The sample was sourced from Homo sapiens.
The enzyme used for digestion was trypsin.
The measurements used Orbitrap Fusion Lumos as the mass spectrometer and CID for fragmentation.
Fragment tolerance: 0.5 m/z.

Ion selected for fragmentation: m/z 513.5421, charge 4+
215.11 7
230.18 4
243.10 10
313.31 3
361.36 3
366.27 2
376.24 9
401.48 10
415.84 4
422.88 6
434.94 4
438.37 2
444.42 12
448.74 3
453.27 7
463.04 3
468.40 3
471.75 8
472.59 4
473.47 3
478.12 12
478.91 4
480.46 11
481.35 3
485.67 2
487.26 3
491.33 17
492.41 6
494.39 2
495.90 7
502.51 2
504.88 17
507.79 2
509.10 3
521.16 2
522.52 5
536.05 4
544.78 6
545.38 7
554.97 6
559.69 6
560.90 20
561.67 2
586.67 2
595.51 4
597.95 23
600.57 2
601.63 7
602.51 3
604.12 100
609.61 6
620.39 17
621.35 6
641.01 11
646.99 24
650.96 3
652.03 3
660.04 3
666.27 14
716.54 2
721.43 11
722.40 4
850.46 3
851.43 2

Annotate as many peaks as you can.
376.24 is y1, 491.33 is y2, 620.39 is y3, 721.43 is y4, 850.46 is y5, 560.90 is y8+++, 646.99 is y10+++, 243.10 is b2, 487.26 is b4, 401.48 is b6+++, 666.27 is b7++, 444.42 is b7+++, 478.12 is b8+++, 215.11 is a2, 604.12 is y6++ or y9+++, 492.41 is y2 iso1, 621.35 is y3 iso1, 722.40 is y4 iso1, 851.43 is y5 iso1

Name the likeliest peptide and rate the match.
IEEDK[TMT6plex]K[TMT6plex]ETEDK[TMT6plex] - 99%

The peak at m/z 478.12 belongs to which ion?
mz=478.12; ion=b8+++; description=the first 8 residues (IEEDKKET), charge 3+